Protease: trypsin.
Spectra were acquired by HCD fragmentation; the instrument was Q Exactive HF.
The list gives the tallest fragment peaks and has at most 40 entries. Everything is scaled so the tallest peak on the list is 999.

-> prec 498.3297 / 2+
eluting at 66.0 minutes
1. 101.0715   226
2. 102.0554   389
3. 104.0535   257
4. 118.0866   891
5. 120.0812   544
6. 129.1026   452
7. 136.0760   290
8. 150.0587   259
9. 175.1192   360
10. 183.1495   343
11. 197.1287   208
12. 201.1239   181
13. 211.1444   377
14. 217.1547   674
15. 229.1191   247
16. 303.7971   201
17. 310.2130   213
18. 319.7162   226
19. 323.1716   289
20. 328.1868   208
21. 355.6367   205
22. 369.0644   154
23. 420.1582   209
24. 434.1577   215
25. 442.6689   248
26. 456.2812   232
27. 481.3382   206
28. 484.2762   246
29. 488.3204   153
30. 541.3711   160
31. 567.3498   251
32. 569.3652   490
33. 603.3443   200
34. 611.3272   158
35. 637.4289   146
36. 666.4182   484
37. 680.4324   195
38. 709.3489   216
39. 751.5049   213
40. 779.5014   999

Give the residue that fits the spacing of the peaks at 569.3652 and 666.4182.
The difference is 97.0530, which corresponds to proline (P), residue mass 97.0528.

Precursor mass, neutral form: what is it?
The calculation (m/z − 1.00728) × 2 returns 994.645 Da.

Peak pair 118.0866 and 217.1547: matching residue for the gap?
A residue mass of 99.0684, that of valine (V), matches the observed gap of 99.0681.

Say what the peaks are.
118.0866  y1 +V
217.1547  y2 +V
569.3652  b5
666.4182  b6 +P
779.5014  b7 +I
541.3711  a5
751.5049  a7
310.2130  VPI internal
328.1868  LDV internal
456.2812  KLDV internal

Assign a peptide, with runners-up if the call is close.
{"LKLDVPIVV": 0.95}

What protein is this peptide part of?
Succinate--CoA ligase [GDP-forming] subunit beta, mitochondrial (LOC116305138, A0A6P8IUW5, Actinia tenebrosa), residues 387 to 395.

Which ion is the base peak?
The peak at m/z 779.5014 belongs to b7, i.e. the first 7 residues (LKLDVPI), charge 1+.

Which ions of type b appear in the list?
b5, b6 and b7.

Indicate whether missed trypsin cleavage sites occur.
1 skipped, after K2.